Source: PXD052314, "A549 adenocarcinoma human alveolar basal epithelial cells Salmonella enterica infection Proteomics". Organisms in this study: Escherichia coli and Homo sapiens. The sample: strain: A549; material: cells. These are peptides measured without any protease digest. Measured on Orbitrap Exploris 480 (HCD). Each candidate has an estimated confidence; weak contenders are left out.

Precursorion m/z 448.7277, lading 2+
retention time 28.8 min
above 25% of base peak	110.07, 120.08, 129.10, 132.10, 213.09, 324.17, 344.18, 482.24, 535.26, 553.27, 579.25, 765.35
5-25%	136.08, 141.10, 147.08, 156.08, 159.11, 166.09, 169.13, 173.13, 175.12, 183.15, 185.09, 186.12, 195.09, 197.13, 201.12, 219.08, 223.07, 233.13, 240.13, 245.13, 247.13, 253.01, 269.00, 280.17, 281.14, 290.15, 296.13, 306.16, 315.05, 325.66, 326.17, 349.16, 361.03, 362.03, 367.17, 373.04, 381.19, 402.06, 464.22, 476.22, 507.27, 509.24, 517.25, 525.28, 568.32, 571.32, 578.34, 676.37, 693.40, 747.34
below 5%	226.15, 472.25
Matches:
1) SVHGTAPDI: secure, 99%
Calculated mass: 895.4399 Da; Intensity explained: 57%; Bonds covered: 6 of 8; Source protein: Isocitrate dehydrogenase [NAD] subunit alpha, mitochondrial (IDH3A, P50213); Location: 288-296; Taxon: Homo sapiens; Neutral mass: 895.441 Da; Order taken from the database: S1-H3
What each peak is: 110.07 = immonium H | 132.10 = y(1)+ | 159.11 = a(2)+ | 185.09 = internal PD-CO | 195.09 = internal HG | 213.09 = internal PD | 247.13 = y(2)+ | 296.13 = internal HGT | 306.16 = b(3)-H2O+ | 324.17 = b(3)+ | 325.66 = b(7)++ | 326.17 = y(3)-H2O+ | 344.18 = y(3)+ | 367.17 = internal HGTA | 381.19 = b(4)+ | 464.22 = b(5)-H2O+ | 482.24 = b(5)+ | 525.28 = a(6)+ | 535.26 = b(6)-H2O+ | 553.27 = b(6)+ | 747.34 = b(8)-H2O+ | 765.35 = b(8)+